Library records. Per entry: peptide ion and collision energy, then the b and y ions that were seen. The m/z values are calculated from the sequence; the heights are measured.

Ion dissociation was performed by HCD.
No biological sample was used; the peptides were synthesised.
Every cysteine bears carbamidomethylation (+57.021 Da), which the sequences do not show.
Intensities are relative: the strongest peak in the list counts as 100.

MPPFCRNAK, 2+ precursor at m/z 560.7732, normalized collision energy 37
147.113 14 y1
229.101 6 b2
326.153 4 b3
398.200 3 y6^2
446.727 35 y7^2
488.294 2 y4
495.253 37 y8^2
648.325 8 y5
795.393 14 y6
892.446 100 y7
989.499 15 y8

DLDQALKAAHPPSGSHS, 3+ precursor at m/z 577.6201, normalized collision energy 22
334.654 100 y7^2
532.280 64 b10^2
571.247 18 y6
594.810 18 y12^2
630.328 18 y13^2
668.300 36 y7
694.357 9 y14^2
751.871 36 y15^2
1063.553 27 b10

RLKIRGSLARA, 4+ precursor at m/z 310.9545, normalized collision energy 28
159.100 1 y3^2
215.642 2 y4^2
223.162 1 b5^3
242.170 1 b6^3
246.156 39 y2
256.189 1 b4^2
270.192 25 b2
271.180 4 b7^3
317.193 100 y3
334.240 2 b5^2
362.751 5 b6^2
365.720 20 y7^2
384.588 1 b10^3
398.287 9 b3
406.267 19 b7^2
422.262 86 y8^2
430.277 7 y4
462.809 5 b8^2
486.309 11 y9^2
498.327 1 b9^2
517.309 1 y5
574.331 7 y6

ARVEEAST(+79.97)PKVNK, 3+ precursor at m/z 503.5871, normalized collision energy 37
147.113 17 y1
228.146 7 b2
261.156 14 y2
293.153 8 b5^2
293.190 40 y5^2
327.214 6 b3
328.672 2 b6^2
360.224 16 y3
456.257 42 b4
488.319 11 y4
585.299 100 b5
585.372 10 y5
624.803 8 b11^2
656.336 55 b6
743.368 14 b7